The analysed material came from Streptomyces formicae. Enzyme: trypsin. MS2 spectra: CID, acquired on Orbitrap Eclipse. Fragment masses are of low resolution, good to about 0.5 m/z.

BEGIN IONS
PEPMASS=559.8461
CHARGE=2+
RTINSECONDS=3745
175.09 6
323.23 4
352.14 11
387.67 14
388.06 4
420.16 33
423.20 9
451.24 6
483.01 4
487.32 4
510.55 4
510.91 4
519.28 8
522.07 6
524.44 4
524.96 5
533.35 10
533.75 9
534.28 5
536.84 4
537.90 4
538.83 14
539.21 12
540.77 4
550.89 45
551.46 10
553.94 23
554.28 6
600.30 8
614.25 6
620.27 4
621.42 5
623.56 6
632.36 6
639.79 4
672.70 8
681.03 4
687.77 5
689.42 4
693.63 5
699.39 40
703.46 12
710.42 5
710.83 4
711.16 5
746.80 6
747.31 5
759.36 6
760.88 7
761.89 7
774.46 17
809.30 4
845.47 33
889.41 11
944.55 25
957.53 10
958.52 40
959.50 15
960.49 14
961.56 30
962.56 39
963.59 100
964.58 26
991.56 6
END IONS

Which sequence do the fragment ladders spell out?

Precursor m/z 559.8461, charge 2+, neutral mass 1117.678 Da.

Start at 19.018 (water plus a proton) and follow the y series from the C-terminus:
y1 175.09: +156.07 = R
y? 487.32: +312.23 = maybe R + R
y? 600.30: +112.98 = L/I
y? 699.39: +99.09 = V
From the final y ion to the full peptide (MH+): 419.29 = D with the terminal +304.21

The b ions, taken from the N-terminus, build up from a proton (1.007):
b1 420.16: +419.15 = D with the terminal +304.21
b2 519.28: +99.12 = V
b3 632.36: +113.08 = L/I
b4 703.46: +71.10 = A
b5 774.46: +71.00 = A
b6 845.47: +71.01 = A
b7 944.55: +99.08 = V
From the final b ion to the whole peptide (MH+ minus water): 156.12 = R

Spectrum assigned to [TMTpro]-DVLAAAVR (calc. 1117.678 Da). The masses do not tell L from I, so that choice is not read from the ladders.

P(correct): 99%
Fragment matches:
175.09 y1
420.16 b1
487.32 y5
519.28 b2
550.89 precursor-H2O++
600.30 y6
632.36 b3
699.39 y7
703.46 b4
774.46 b5
845.47 b6
944.55 b7